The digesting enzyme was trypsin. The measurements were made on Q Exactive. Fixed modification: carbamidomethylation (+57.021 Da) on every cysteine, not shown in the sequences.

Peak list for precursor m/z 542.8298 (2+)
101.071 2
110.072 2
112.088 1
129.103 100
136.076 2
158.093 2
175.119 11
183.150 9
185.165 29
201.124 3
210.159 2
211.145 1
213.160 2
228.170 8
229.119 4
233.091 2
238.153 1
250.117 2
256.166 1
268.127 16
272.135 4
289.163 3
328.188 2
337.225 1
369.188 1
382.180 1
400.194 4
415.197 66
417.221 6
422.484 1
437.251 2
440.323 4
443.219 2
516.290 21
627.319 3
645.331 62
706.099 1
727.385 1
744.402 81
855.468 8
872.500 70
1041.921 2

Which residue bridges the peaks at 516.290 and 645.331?
A difference of 129.041 is observed; it matches glutamate (E), residue mass 129.043.

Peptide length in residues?
The peptide has 9 residues.

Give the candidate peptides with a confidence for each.
LVKVEVQNR
Match confidence: 0.99
Other possibilities: nothing close

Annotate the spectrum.
744.402 y6
872.500 y7
645.331 y5
185.165 a2
516.290 y4
175.119 y1
855.468 y7-NH3
228.170 int. VK
417.221 y3
440.323 b4
272.135 y2-NH3
229.119 int. VE
400.194 y3-NH3
289.163 y2
201.124 int. VE-CO
627.319 y5-H2O
213.160 b2
158.093 y1-NH3
328.188 int. VEV
101.071 imm(Q)
112.088 imm(R-NH3)

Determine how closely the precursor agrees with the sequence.
Referenced to the computed m/z of 542.8273, the error is +4.6 ppm.

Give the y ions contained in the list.
y1, y2, y3, y4, y5, y6 and y7.